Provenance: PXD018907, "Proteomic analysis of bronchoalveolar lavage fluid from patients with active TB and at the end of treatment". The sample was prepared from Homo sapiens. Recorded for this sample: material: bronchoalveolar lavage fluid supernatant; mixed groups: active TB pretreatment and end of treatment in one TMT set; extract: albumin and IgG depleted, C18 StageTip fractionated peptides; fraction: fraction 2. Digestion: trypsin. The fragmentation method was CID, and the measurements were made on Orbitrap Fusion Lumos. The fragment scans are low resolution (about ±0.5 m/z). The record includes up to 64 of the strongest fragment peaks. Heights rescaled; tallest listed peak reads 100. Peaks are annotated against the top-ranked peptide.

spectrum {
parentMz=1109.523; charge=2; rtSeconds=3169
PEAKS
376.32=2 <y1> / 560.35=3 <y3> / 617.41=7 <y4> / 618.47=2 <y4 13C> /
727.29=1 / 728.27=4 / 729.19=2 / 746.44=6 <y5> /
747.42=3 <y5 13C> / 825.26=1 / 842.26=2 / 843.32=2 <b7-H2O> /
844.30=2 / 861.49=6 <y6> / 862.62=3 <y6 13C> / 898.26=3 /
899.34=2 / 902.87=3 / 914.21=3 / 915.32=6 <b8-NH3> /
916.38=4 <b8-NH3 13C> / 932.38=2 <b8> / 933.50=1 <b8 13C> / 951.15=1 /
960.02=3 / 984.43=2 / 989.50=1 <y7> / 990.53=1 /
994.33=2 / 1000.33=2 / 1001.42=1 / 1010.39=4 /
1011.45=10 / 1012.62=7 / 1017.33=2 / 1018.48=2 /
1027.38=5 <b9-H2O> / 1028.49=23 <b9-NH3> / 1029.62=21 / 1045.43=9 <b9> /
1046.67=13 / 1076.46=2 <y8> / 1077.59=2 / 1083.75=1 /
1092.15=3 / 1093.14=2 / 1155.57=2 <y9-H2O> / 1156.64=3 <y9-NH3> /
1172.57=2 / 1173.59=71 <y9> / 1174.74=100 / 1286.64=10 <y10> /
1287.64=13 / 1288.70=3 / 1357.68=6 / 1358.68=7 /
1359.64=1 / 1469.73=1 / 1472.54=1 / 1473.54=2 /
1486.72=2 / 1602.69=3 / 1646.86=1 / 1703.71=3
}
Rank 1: WNNTGC[+57.0215]QALPSQDEGPSK[+229.1629]
Certainty: confident
Calculated monoisotopic mass: 2217.0323 Da; Intensity explained: 41%; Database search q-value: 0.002; From protein: Polymeric immunoglobulin receptor (PIGR, P01833); Protein positions: 498-515; Protein's organism: Homo sapiens; Observed mass: 2217.031 Da; Residues the ladder does not order: W1-A8, P16-S17